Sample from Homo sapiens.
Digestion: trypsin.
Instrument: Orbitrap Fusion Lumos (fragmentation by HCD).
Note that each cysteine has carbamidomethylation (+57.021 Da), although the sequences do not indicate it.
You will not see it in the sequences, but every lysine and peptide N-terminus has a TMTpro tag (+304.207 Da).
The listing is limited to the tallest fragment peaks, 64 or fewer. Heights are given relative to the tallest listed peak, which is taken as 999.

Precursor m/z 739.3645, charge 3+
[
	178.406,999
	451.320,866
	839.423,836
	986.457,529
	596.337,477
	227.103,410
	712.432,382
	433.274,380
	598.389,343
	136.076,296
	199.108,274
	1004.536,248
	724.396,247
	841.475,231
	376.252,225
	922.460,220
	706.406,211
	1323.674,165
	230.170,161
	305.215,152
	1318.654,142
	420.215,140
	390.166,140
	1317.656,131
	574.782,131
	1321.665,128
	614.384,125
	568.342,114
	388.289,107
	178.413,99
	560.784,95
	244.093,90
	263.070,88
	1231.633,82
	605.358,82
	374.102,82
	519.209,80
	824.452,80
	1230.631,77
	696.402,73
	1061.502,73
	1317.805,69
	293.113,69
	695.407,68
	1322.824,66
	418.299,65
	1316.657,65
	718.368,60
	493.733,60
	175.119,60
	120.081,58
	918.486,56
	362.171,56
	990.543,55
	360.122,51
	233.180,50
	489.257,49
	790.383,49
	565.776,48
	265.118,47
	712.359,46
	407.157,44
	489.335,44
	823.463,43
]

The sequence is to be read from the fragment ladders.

With a charge of 3+, the precursor at m/z 739.3645 amounts to 2215.072 Da as a neutral molecule.

The y ladder begins at 19.018 (water plus a proton) and is read from the C-terminus:
y1 451.320: +432.302 = K(+304.21)
y2 598.389: +147.069 = F
y3 712.432: +114.043 = N
y4 841.475: +129.043 = E
y5 1004.536: +163.061 = Y
y7 1230.631: +226.095 = tentatively E + P, order unknown
End of the y ladder to MH+: 985.45 = residues not identified by this step

b ladder, read from the N-terminal end, beginning with a proton (1.007):
b1 376.252: +375.245 = A with the terminal +304.21
b2 433.274: +57.022 = G
b3 596.337: +163.063 = Y
b4 724.396: +128.059 = Q
b5 839.423: +115.027 = D
b6 986.457: +147.034 = M(+15.99)

What the steps support is AGYQDM(ox)<gap 226.095>YENFK; they leave the rest open.

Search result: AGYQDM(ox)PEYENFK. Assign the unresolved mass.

- PE: calculated 226.095, observed 226.095
Peptide mass: 2215.075 Da (calculated).

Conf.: 99%
Fragment matches: 120.081 -> immonium F, 136.076 -> immonium Y, 199.108 -> int(PE-CO), 227.103 -> int(PE), 244.093 -> int(QD), 263.070 -> int(DM(ox)), 265.118 -> int(EY-CO), 293.113 -> int(EY), 305.215 -> cleaved tag, 360.122 -> int(DM(ox)P), 376.252 -> b1, 390.166 -> int(PEY), 407.157 -> int(YQD), 433.274 -> b2, 451.320 -> y1, 519.209 -> int(PEYE), 568.342 -> a3, 596.337 -> b3, 598.389 -> y2, 695.407 -> y3-NH3, 696.402 -> a4, 712.432 -> y3, 724.396 -> b4, 823.463 -> y4-H2O, 824.452 -> y4-NH3, 839.423 -> b5, 841.475 -> y4, 922.460 -> b6-CH4SO, 986.457 -> b6, 1004.536 -> y5, 1230.631 -> y7, 1231.633 -> y7 isotope